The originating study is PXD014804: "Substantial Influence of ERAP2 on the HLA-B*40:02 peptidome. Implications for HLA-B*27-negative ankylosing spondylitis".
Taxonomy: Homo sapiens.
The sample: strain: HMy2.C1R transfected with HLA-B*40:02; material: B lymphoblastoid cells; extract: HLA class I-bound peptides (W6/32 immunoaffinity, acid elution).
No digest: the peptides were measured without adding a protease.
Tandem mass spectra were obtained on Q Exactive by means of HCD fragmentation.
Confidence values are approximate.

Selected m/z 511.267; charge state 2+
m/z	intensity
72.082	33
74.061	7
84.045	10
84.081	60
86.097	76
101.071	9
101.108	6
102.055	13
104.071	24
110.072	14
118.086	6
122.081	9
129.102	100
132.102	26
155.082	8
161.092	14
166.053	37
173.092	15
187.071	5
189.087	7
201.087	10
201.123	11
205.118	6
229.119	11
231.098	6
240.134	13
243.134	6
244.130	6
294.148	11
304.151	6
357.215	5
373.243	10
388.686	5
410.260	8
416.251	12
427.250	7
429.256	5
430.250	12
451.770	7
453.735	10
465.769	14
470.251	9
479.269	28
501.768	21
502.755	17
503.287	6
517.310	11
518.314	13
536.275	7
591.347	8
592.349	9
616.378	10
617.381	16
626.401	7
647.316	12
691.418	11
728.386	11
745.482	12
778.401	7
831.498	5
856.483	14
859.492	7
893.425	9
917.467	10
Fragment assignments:
  84.045 imm(E-H2O)
  84.081 imm(K-NH3)
  86.097 imm(L/I)
  101.108 a1
  102.055 imm(E)
  166.053 y1
  244.130 b2
  294.148 y2
  357.215 b3
  479.269 prec-CH4SO^2
  502.755 prec-NH3^2
  536.275 y4
  728.386 b6
  778.401 y6
  856.483 b7
  893.425 y7
Ranking:
#1 KDIELEKM[Oxidation]: 98%
Modifications: oxidation on M8
Elemental formula: C43H76N10O16S
Source protein: ADP-ribosylation factor GTPase-activating protein 1 (ARFGAP1, Q8N6T3)
Position in protein: 68-75
Measured neutral mass: 1020.519 Da